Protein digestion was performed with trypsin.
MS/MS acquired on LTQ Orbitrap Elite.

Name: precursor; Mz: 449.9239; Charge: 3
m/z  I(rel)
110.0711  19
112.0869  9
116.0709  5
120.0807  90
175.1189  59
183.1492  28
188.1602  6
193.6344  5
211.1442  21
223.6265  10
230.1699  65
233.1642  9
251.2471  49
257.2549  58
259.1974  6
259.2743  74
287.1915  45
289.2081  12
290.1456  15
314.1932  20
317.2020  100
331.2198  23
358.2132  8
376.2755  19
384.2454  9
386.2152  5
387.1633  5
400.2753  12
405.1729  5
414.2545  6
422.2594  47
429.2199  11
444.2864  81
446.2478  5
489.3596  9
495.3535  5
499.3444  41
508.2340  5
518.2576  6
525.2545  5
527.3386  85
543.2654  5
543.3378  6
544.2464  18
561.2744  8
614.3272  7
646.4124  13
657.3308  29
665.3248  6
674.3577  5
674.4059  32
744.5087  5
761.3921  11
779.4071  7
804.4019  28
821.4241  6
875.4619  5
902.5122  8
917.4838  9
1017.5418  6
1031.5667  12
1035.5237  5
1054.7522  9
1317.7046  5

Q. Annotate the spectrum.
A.
- 112.0869: immonium R-NH3
- 120.0807: immonium F
- 175.1189: y1
- 183.1492: int. PL-CO
- 211.1442: int. PL
- 223.6265: y3++
- 230.1699: cleaved tag
- 289.2081: a1
- 314.1932: y2-NH3
- 317.2020: b1
- 331.2198: y2
- 358.2132: int. PLF
- 387.1633: int. DDR
- 414.2545: b2
- 429.2199: y3-NH3
- 446.2478: y3
- 499.3444: a3
- 527.3386: b3
- 543.2654: y4-H2O
- 544.2464: y4-NH3
- 561.2744: y4
- 646.4124: a4
- 657.3308: y5-NH3
- 674.3577: y5
- 674.4059: b4
- 804.4019: y6-NH3
- 821.4241: y6
- 902.5122: b6
- 917.4838: y7-NH3
- 1017.5418: b7
- 1031.5667: y8

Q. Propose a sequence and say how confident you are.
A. [+229.1629]-SPLFIDDRR
Probability: 99%
Also possible: none found

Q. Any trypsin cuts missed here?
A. Uncut after R8; total 1.

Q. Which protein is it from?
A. Acid ceramidase (MGAL_10B085643, A0A8B6D4D9), residues 328 to 336.

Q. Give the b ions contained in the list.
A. b1, b2, b3, b4, b6 and b7.